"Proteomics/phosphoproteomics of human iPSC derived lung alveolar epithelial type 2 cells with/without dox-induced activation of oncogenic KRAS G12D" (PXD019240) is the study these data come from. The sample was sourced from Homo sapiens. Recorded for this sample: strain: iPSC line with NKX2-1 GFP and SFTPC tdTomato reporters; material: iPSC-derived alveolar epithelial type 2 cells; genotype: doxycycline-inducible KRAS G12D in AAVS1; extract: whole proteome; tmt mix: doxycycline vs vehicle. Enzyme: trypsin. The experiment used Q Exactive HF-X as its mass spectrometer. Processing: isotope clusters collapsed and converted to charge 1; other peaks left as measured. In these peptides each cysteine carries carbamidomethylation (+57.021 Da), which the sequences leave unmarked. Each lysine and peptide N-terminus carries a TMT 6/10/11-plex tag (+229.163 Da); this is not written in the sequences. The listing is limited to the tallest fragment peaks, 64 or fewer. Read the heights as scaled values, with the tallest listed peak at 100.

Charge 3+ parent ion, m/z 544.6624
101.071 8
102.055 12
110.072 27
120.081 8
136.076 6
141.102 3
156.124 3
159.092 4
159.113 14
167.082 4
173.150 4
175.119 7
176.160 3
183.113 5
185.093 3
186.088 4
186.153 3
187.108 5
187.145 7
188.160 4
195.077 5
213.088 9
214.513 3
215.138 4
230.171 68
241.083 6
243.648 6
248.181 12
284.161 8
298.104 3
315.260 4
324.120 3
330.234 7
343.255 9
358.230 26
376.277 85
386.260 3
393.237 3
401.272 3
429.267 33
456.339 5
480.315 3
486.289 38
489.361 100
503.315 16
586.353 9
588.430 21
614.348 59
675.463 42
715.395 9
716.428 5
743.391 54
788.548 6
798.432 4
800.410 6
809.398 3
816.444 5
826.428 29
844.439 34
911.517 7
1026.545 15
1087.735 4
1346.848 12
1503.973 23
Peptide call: QAGQETLSVLK
Probability: 99%
Mods: only the fixed ones
Precursor mass error: -0.4 ppm
Backbone bonds with an ion: 10 of 10
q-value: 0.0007
Protein match: Methyltransferase HEMK2 (HEMK2, Q9Y5N5)
Protein's organism: Homo sapiens
Peak labels:
101.071 8 Q immonium
102.055 12 E immonium
110.072 27 ?
120.081 8 ?
136.076 6 ?
141.102 3 ?
156.124 3 ?
159.092 4 ?
159.113 14 SV-CO internal
167.082 4 ?
173.150 4 ?
175.119 7 ?
176.160 3 ?
183.113 5 ?
185.093 3 ?
186.088 4 GQ internal
186.153 3 ?
187.108 5 SV internal
187.145 7 TL-CO internal
188.160 4 ?
195.077 5 ?
213.088 9 ?
214.513 3 ?
215.138 4 TL internal
230.171 68 whole tag
241.083 6 ?
243.648 6 ?
248.181 12 ?
284.161 8 ?
298.104 3 ?
315.260 4 ?
324.120 3 ?
330.234 7 a1
343.255 9 ?
358.230 26 b1
376.277 85 y1
386.260 3 y5-NH3++
393.237 3 ?
401.272 3 a2
429.267 33 b2
456.339 5 ?
480.315 3 ?
486.289 38 b3
489.361 100 y2
503.315 16 ?
586.353 9 a4
588.430 21 y3
614.348 59 b4
675.463 42 y4
715.395 9 a5
716.428 5 ?
743.391 54 b5
788.548 6 y5
798.432 4 ?
800.410 6 ?
809.398 3 ?
816.444 5 a6
826.428 29 b6-H2O
844.439 34 b6
911.517 7 ?
1026.545 15 b8-H2O
1087.735 4 ?
1346.848 12 ?
1503.973 23 ?